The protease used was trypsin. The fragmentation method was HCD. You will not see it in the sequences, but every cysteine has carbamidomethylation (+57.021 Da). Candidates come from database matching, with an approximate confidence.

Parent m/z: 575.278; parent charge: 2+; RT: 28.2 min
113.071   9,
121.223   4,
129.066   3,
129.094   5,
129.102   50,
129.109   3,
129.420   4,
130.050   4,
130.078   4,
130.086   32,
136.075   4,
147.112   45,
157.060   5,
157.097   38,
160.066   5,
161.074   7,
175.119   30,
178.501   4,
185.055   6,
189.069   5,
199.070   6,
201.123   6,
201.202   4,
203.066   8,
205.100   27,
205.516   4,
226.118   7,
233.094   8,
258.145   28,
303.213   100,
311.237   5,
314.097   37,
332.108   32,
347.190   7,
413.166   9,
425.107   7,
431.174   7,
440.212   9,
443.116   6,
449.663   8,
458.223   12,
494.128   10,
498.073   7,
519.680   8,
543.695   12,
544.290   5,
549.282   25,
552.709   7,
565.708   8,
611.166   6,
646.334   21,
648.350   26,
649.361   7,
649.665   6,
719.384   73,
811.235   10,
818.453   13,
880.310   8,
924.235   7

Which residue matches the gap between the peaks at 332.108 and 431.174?
The step is 99.066; valine (V) has residue mass 99.068 and matches it.

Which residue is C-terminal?
Residue: arginine (R).

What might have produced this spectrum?
N(deam)SEVAVMDKR
Assignment confidence: confident, 99%
Other possibilities: none

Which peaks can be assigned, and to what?
y1 +R at 175.119 | y2 +K at 303.213 | y4 +MD at 549.282 | y5 +V at 648.350 | y6 +A at 719.384 | y7 +V at 818.453 | b2 +N(deam)S at 203.066 | b3 +E at 332.108 | b4 +V at 431.174 | b2-H2O at 185.055 | b3-H2O at 314.097 | b4-H2O at 413.166

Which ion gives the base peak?
m/z: 303.213 | Ion: y2 | Description: the last 2 residues (KR), charge 1+